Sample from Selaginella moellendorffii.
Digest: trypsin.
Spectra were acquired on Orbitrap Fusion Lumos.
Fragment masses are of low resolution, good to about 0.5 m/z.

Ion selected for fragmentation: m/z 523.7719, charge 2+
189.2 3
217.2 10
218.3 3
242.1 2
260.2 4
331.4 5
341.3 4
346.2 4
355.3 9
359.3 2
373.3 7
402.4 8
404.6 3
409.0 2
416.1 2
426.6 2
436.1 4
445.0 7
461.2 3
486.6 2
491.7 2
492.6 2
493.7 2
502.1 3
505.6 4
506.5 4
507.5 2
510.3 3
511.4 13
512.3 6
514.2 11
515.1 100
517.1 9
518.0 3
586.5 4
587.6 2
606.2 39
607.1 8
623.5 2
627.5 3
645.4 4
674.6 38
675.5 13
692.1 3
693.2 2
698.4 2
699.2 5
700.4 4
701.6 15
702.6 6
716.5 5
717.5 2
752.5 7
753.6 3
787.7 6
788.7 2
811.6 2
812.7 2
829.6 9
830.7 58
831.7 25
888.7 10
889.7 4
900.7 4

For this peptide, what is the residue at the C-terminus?
K, that is, lysine.

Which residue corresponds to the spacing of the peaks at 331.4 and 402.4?
The spacing comes out at 71.0. That corresponds to alanine (A), residue mass 71.0.

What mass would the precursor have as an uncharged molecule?
First m/z − 1.00728, then × 2: 1045.529 Da.

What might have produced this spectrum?
SEEDALAIAK
Chance of being right: 0.99

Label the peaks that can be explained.
y2 +AK at 218.3; y3 +I at 331.4; y4 +A at 402.4; y6 +AL at 586.5; y7 +D at 701.6; y8 +E at 830.7; b2 +SE at 217.2; b3 +E at 346.2; b4 +D at 461.2; b6 +AL at 645.4; b7 +A at 716.5; b8 +I at 829.6; b9 +A at 900.7; b6-H2O at 627.5; b8-H2O at 811.6; a2 at 189.2; precursor-H2O 2+ at 515.1; y6 13C at 587.6; y7 13C at 702.6; b7 13C at 717.5; y8 13C at 831.7